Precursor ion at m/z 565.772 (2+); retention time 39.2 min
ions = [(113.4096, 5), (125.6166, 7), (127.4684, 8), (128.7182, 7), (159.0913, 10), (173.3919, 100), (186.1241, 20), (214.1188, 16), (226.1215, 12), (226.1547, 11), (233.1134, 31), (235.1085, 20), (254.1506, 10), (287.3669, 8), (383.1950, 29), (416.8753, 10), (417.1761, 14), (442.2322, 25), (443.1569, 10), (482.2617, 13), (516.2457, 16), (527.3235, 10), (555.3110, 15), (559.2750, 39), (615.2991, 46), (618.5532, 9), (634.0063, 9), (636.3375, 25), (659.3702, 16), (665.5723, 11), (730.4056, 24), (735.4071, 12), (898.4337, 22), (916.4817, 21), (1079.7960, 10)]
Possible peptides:
1) DFPGVPEGVVD [moderate]
Observed mass: 1129.529 Da
What each peak is: 233.1134 -> y2 +VD | 615.2991 -> y6 | 417.1761 -> b4 | 516.2457 -> b5 +V | 898.4337 -> b9 | 235.1085 -> a2 | 254.1506 -> PGV internal | 383.1950 -> GVPE internal | 482.2617 -> PEGVV internal

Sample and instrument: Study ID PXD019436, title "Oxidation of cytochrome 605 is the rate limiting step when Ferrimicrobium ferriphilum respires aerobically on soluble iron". Organism: Ferrimicrobium acidiphilum DSM 19497. Recorded for this sample: run type: fraction series; strain: DSM 19497; material: cells; fraction: basic reverse phase fraction 05. enzyme=trypsin. Peptides were fragmented with HCD and the spectra were recorded on Orbitrap Fusion.